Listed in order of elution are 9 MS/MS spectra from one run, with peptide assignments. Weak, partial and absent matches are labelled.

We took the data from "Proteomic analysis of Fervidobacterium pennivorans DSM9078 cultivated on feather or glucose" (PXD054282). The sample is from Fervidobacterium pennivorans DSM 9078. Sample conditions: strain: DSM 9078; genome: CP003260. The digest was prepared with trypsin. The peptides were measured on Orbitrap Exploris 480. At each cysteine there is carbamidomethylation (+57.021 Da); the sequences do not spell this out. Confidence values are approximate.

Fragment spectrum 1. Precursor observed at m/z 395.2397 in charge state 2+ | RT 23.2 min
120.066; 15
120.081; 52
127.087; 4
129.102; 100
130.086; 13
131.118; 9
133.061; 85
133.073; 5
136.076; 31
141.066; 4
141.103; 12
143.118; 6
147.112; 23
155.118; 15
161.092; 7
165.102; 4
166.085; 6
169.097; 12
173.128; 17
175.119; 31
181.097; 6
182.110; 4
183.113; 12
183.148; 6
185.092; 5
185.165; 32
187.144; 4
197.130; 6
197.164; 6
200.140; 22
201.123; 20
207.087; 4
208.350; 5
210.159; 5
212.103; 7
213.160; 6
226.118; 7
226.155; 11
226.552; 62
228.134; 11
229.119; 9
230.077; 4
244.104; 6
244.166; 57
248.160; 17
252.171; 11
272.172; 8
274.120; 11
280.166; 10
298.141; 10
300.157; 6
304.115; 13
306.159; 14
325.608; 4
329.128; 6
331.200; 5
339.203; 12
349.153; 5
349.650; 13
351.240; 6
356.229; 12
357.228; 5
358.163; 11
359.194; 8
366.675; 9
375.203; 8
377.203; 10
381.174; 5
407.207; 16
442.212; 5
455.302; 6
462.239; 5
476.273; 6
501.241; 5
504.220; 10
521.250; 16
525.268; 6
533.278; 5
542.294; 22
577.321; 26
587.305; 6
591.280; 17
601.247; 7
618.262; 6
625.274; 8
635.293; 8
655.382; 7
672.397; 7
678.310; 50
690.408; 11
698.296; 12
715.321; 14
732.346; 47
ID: VLTVETK
Confidence: highly likely
Alternative assignments: none
Mods: none; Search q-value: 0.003; Protein: D-aminopeptidase (Ferpe_2064, H9UF17); Species: Fervidobacterium pennivorans
Ion assignments: 147.11 y1+, 248.16 y2+, 377.20 y3+, 476.27 y4+, 577.32 y5+, 690.41 y6+, 213.16 b2+, 129.10 y1-H2O+, 130.09 y1-NH3+, 359.19 y3-H2O+, 672.40 y6-H2O+, 185.17 a2+
Another precursor seems to contribute: NIKVPNNTMR, charge 3, m/z 396.22; its peaks: 175.12 y1+, 228.13 b2+, 306.16 y2+, 356.23 b3+, 407.21 y3+, 455.30 b4+, 521.25 y4+, 635.29 y5+, 732.35 y6+

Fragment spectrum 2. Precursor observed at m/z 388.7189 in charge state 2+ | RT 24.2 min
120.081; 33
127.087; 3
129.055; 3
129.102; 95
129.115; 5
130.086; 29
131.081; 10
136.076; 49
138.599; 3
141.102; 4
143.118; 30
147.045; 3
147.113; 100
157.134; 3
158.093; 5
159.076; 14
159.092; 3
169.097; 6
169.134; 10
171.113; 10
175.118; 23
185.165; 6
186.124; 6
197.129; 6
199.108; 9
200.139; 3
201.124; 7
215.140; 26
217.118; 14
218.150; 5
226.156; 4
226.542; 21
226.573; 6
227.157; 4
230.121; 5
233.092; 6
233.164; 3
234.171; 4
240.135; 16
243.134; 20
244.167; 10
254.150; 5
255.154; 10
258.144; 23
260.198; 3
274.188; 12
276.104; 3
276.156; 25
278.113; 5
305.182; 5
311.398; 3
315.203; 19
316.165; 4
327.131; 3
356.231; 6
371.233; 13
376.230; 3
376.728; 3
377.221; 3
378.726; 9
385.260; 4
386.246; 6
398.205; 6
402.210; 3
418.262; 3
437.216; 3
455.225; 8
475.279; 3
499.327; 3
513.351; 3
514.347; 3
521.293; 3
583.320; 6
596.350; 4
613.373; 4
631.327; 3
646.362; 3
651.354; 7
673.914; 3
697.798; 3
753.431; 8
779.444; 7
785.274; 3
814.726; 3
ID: YNLAPAK
Confidence: highly likely
Alternative assignments: none
Mods: none; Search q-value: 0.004; Protein: DUF4895 domain-containing protein (Ferpe_1856, H9UEG3); Species: Fervidobacterium pennivorans
Ion assignments: 147.11 y1+, 218.15 y2+, 315.20 y3+, 386.25 y4+, 499.33 y5+, 613.37 y6+, 278.11 b2+, 129.10 y1-H2O+, 130.09 y1-NH3+, 200.14 y2-H2O+, 201.12 y2-NH3+, 596.35 y6-NH3+, 240.14 int APA, 136.08 imm(Y)

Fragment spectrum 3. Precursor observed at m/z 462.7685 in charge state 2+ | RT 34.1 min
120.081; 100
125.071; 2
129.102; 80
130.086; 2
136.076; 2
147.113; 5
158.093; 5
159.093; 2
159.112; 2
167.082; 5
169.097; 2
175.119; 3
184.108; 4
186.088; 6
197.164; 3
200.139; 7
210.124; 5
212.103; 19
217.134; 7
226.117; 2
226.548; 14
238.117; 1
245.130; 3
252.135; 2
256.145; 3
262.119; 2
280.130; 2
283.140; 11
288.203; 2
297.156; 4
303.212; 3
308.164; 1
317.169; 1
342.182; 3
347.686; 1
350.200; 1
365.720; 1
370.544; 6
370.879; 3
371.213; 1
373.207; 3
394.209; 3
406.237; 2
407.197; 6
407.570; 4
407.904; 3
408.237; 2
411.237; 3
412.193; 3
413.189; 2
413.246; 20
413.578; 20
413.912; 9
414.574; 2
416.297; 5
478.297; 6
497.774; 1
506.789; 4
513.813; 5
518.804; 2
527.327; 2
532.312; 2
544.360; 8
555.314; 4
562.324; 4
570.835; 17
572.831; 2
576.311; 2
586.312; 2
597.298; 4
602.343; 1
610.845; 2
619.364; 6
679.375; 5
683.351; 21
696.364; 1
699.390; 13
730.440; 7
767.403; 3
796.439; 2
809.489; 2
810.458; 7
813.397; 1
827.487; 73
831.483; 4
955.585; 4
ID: unassigned
Several fragments fit a peptide of similar m/z: FPNAKPWQIRK, charge 3, m/z 462.27; its peaks: 147.11 y1+, 245.13 b2+, 303.21 y2+, 416.30 y3+, 544.36 y4+, 730.44 y5+, 827.49 y6+, 955.59 y7+

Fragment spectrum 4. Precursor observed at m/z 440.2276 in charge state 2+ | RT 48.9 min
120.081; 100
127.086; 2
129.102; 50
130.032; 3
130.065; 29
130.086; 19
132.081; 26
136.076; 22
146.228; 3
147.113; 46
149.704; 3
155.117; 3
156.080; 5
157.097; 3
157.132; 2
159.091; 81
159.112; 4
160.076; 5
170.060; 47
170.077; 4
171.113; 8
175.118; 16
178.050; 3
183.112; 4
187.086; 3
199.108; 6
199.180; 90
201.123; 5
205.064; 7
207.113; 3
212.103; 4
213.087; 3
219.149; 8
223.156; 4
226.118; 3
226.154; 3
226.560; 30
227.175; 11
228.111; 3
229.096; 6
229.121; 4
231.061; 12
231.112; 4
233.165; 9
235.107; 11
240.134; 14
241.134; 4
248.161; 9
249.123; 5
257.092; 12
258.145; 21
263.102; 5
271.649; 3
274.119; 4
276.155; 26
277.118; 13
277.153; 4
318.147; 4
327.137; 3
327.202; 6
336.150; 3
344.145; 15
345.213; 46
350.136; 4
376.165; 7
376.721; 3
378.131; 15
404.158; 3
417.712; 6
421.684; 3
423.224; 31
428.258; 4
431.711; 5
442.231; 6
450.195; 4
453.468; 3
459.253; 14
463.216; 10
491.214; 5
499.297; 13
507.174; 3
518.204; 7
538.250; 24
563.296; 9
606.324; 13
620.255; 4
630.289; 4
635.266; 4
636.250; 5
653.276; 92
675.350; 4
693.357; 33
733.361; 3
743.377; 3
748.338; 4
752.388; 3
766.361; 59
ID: LLDDFEK
Confidence: almost certain
Alternative assignments: none
Mods: none; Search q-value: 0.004; Protein: PpiC domain-containing protein (Ferpe_0049, H9U9L8); Species: Fervidobacterium pennivorans
Ion assignments: 147.11 y1+, 276.16 y2+, 423.22 y3+, 538.25 y4+, 653.28 y5+, 766.36 y6+, 227.18 b2+, 129.10 y1-H2O+, 130.09 y1-NH3+, 258.15 y2-H2O+, 635.27 y5-H2O+, 636.25 y5-NH3+, 199.18 a2+, 431.71 precursor-NH3++, 231.06 int DD, 235.11 int DF-CO, 249.12 int FE-CO, 263.10 int DF, 277.12 int FE, 344.15 int LDD, 378.13 int DDF, 491.21 int LDDF, 507.17 int DDFE, 120.08 imm(F)

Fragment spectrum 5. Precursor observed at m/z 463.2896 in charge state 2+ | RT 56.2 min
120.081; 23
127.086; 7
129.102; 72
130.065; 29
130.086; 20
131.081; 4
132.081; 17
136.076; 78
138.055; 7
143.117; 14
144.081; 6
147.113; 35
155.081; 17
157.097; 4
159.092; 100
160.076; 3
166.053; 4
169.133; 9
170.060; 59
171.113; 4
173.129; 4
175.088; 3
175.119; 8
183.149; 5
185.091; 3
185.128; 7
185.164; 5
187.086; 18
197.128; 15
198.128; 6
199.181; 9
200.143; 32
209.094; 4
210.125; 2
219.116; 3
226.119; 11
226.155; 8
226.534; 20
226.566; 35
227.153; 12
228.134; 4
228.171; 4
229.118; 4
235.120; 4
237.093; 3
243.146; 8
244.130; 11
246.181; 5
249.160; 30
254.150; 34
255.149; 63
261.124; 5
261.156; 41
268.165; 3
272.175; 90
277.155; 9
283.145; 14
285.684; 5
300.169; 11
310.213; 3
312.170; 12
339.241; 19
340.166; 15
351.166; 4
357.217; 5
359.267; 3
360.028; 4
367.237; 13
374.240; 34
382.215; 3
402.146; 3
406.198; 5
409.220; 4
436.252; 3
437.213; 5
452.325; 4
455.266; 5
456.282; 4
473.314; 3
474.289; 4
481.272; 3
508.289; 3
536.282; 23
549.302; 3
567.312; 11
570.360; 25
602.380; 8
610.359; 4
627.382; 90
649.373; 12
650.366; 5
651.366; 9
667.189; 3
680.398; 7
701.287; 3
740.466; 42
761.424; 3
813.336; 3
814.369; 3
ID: (-17.03)-QIVKDLVK
Confidence: more likely than not
Alternative assignments: none
Ion assignments: 147.11 y1+, 246.18 y2+, 359.27 y3+, 474.29 y4+, 602.38 y5+, 567.31 b5+, 680.40 b6+, 129.10 y1-H2O+, 130.09 y1-NH3+, 228.17 y2-H2O+, 456.28 y4-H2O+, 549.30 b5-H2O+, 197.13 a2+

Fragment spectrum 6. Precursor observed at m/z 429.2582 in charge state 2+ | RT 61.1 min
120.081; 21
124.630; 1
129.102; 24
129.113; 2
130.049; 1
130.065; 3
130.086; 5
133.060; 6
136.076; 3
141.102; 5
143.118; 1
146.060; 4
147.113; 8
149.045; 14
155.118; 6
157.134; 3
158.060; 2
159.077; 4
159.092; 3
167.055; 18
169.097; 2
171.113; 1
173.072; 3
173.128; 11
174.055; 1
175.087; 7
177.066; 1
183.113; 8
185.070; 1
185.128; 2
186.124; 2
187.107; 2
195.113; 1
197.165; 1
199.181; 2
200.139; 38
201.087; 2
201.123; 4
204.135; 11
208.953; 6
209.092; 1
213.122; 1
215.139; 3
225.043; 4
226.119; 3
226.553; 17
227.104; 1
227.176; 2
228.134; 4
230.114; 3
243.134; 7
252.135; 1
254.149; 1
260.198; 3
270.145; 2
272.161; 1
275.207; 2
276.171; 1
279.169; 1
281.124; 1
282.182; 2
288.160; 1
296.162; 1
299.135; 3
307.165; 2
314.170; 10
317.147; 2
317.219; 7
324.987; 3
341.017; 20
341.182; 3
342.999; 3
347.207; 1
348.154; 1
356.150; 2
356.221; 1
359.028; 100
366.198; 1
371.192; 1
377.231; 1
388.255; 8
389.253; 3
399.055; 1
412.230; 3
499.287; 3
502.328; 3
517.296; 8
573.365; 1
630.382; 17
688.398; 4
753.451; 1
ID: NILEALGK
Confidence: highly likely
Alternative assignments: none
Mods: none; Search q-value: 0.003; Protein: Tetratricopeptide repeat protein (Ferpe_1284, H9UCX1); Species: Fervidobacterium pennivorans
Ion assignments: 147.11 y1+, 204.14 y2+, 317.22 y3+, 388.26 y4+, 517.30 y5+, 630.38 y6+, 228.13 b2+, 129.10 y1-H2O+, 130.09 y1-NH3+, 186.12 y2-H2O+, 187.11 y2-NH3+, 499.29 y5-H2O+, 200.14 a2+, 296.16 int LEA-H2O, 314.17 int LEA, 371.19 int EALG

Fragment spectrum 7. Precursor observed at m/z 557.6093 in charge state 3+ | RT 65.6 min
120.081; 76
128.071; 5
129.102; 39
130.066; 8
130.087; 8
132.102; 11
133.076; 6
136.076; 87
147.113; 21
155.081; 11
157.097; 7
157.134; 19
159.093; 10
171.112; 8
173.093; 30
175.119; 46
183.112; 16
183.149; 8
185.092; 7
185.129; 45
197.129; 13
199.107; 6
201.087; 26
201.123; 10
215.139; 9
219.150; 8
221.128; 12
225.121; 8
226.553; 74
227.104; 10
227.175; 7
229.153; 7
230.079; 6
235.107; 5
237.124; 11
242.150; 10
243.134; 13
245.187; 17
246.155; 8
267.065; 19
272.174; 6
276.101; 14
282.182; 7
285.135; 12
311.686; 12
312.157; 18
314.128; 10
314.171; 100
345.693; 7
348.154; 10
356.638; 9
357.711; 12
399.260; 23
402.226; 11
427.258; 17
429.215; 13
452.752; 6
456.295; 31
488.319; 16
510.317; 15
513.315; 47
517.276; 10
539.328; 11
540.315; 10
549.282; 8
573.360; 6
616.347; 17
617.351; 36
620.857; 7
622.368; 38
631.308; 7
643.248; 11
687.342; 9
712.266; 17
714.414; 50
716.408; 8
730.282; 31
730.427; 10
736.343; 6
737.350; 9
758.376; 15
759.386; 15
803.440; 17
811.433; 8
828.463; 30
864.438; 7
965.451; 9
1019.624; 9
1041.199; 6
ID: HFEDNSLNPESILR
Confidence: almost certain
Alternative assignments: none
Mods: none; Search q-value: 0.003; Protein: Transcriptional regulator (Ferpe_1803, H9UEB3); Species: Fervidobacterium pennivorans
Ion assignments: 175.12 y1+, 488.32 y4+, 714.41 y6+, 357.71 y6++, 828.46 y7+, 285.14 b2+, 643.25 b5+, 730.28 b6+, 811.43 y7-NH3+, 758.38 y13-H2O++, 712.27 b6-H2O+, 356.64 b6-H2O++, 120.08 imm(F)

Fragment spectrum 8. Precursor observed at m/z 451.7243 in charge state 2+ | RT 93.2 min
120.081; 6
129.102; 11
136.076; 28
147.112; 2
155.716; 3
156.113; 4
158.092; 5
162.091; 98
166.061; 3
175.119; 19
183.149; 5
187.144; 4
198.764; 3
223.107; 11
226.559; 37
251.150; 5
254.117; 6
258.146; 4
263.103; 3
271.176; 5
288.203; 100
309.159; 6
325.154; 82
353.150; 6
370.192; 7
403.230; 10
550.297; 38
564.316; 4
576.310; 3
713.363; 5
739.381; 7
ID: unidentified

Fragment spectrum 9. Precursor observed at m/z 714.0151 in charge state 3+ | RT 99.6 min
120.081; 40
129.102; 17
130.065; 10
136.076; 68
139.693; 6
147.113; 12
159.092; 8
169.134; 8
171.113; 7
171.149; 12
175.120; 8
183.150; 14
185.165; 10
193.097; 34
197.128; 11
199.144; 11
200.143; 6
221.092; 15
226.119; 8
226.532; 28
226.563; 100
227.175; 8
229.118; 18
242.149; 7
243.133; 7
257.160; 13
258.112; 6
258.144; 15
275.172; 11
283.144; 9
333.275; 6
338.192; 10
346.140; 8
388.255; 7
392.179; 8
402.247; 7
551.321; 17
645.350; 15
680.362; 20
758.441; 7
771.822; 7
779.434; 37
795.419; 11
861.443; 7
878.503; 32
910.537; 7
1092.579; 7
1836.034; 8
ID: GYDTFYVMADVVVEYIQK
Confidence: almost certain
Alternative assignments: none
Mods: none; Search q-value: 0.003; Protein: 5'-nucleotidase/2',3'-cyclic phosphodiesterase-like hydrolase (Ferpe_0915, H9UBY3); Species: Fervidobacterium pennivorans
Ion assignments: 147.11 y1+, 275.17 y2+, 388.26 y3+, 551.32 y4+, 680.36 y5+, 779.43 y6+, 878.50 y7+, 221.09 b2+, 129.10 y1-H2O+, 257.16 y2-H2O+, 258.14 y2-NH3+, 193.10 a2+, 171.15 int VV-CO, 199.14 int VV, 229.12 int VE, 242.15 int IQ, 120.08 imm(F), 136.08 imm(Y)